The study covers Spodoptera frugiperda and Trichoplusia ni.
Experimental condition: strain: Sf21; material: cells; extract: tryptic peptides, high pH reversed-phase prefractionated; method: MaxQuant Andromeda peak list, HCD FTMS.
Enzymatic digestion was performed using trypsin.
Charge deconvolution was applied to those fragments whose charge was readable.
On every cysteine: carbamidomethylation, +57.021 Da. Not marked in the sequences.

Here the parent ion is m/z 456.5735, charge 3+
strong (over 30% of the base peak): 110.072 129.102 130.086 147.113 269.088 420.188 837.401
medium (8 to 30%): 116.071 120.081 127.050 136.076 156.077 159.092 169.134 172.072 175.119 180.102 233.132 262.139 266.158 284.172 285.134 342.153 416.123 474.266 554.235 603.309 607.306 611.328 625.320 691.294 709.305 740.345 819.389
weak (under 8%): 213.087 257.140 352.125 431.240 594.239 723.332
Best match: KWEAHLNQVDK (confidence 90%)
Error: -0.5 ppm; Explained intensity: 36%; Bond coverage: 3 of 10; Measured neutral mass: 1366.699 Da; Residues whose order the peaks leave open: K1-L6, N7-V9
Labelled peaks:
m/z 147.113: y(1)
m/z 262.139: y(2)
m/z 603.309: y(5)
m/z 129.102: y(1)-18
m/z 130.086: y(1)-17
m/z 110.072: immonium H
m/z 159.092: immonium W